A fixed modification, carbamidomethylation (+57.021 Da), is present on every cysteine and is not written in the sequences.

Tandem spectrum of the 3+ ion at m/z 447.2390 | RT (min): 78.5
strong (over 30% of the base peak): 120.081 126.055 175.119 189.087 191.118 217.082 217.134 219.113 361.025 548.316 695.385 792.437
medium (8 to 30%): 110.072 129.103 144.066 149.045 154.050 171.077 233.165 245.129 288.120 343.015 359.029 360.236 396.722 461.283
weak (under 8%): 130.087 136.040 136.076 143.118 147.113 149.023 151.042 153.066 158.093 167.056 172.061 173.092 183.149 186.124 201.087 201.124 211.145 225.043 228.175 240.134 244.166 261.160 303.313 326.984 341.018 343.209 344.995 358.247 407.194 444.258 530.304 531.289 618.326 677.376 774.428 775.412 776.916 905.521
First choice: SEAFLPFSTGKR
Estimated confidence: 0.99
Modified residues: none | Formula: C61H94N16O18 | Mass error: +1.5 ppm | Bond coverage: 9 of 11 | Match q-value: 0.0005
Peak assignments:
- 175.119: y(1)
- 360.236: y(3)
- 461.283: y(4)
- 548.316: y(5)
- 695.385: y(6)
- 792.437: y(7)
- 396.722: y(7)^2+
- 905.521: y(8)
- 217.082: b(2)
- 288.120: b(3)
- 158.093: y(1)-NH3
- 343.209: y(3)-NH3
- 444.258: y(4)-NH3
- 530.304: y(5)-H2O
- 531.289: y(5)-NH3
- 677.376: y(6)-H2O
- 774.428: y(7)-H2O
- 775.412: y(7)-NH3
- 618.326: y(11)-NH3^2+
- 189.087: a(2)
- 173.092: internal EA-CO
- 183.149: internal LP-CO
- 186.124: internal GK
- 191.118: internal AF-CO
- 201.087: internal EA
- 211.145: internal LP
- 217.134: internal PF-CO
- 219.113: internal AF
- 233.165: internal FL-CO
- 245.129: internal PF
- 261.160: internal FL
- 120.081: Imm-F

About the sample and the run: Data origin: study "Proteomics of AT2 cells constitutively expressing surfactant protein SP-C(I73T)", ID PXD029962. Sample from Mus musculus. AT2 cells isolated, proteins extracted by MPLEx, reduced, alkylated, trypsin digested, C18 desalted; nanoLC (70 cm C18) on Q Exactive HF-X, data-dependent HCD, label-free. Experimental condition: strain: C57BL/6J; material: isolated lung alveolar type 2 cells; genotype: Sftpc I73T knock-in (I73T/CreERT). Peptides were produced with trypsin as the protease. Fragment ions were generated by HCD.